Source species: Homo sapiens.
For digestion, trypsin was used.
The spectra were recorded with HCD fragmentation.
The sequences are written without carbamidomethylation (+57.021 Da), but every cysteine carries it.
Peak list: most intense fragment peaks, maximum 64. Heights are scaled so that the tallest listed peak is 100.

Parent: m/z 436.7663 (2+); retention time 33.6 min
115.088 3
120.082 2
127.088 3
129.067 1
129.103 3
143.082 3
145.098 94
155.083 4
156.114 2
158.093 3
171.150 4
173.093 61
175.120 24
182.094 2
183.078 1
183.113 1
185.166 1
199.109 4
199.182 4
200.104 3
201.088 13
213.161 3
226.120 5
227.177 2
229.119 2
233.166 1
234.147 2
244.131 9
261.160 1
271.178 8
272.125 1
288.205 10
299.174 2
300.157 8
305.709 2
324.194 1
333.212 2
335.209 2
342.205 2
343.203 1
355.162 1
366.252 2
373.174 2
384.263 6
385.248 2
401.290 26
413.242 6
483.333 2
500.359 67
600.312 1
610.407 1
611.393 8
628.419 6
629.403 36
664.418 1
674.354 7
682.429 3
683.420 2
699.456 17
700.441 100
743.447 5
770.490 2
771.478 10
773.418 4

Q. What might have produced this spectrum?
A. TAAQ[Deamidated]VLIR
P(correct): 99%

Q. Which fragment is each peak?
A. {"y1": 175.120, "y2": 288.205, "y3": 401.290, "y4": 500.359, "y5": 629.403, "y6": 700.441, "y7": 771.478, "b2": 173.093, "b3": 244.131, "b4": 373.174, "y1-NH3": 158.093, "y2-NH3": 271.178, "y3-NH3": 384.263, "y4-NH3": 483.333, "y6-NH3": 683.420, "b2-H2O": 155.083, "b3-H2O": 226.120, "b4-H2O": 355.162, "a2": 145.098, "internal AA-CO": 115.088, "internal AA": 143.082, "internal VL-CO": 185.166, "internal LI-CO": 199.182, "internal AQ[Deamidated]": 201.088, "internal VL": 213.161, "internal LI": 227.177, "internal Q[Deamidated]V": 229.119, "internal AAQ[Deamidated]": 272.125, "internal AQ[Deamidated]V": 300.157, "internal Q[Deamidated]VL": 342.205, "internal AQ[Deamidated]VL": 413.242}

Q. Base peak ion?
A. It is y6 at m/z 700.441: the last 6 residues (AQVLIR), charge 1+.

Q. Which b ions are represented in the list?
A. b2, b3 and b4.